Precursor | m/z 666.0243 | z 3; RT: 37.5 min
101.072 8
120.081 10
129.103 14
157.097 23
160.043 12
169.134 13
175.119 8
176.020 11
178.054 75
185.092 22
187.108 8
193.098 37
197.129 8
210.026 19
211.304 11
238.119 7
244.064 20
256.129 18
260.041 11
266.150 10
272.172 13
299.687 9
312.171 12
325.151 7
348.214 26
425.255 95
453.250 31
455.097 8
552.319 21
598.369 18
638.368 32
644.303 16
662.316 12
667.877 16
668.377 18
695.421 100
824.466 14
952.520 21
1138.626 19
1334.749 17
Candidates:
#1 SPASATFPVSVQEPPTKPR, probability 0.99
PTMs: none | Formula: C89H142N24O28 | Calculated monoisotopic mass: 1995.0425 Da | Matched intensity: 51% | Bond coverage: 10 of 18 | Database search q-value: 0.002 | Precursor neutral mass: 1995.051 Da | Specificity: one end was not made by the enzyme | Order not fixed by the main ion series: S1-P2, S4-F7, P8-V9, S10-V11, P15-K17
Assignments:
101.072 8 imm. Q
120.081 10 imm. F
129.103 14 ?
157.097 23 a2
160.043 12 ?
169.134 13 int(PV-CO)
175.119 8 y1
176.020 11 ?
178.054 75 ?
185.092 22 b2
187.108 8 int(VS)
193.098 37 ?
197.129 8 int(PV)
210.026 19 ?
211.304 11 ?
238.119 7 b3-H2O
244.064 20 ?
256.129 18 b3
260.041 11 ?
266.150 10 ?
272.172 13 y2
299.687 9 y5(2+)
312.171 12 ?
325.151 7 b4-H2O
348.214 26 y6(2+)
425.255 95 ?
453.250 31 ?
455.097 8 ?
552.319 21 ?
598.369 18 y5
638.368 32 ?
644.303 16 b7-H2O
662.316 12 b7
667.877 16 y12(2+)
668.377 18 y12(2+) 13C
695.421 100 y6
824.466 14 y7
952.520 21 y8
1138.626 19 y10
1334.749 17 y12

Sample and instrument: Species: Homo sapiens. Cleavage enzyme: trypsin. Fragmentation type: HCD.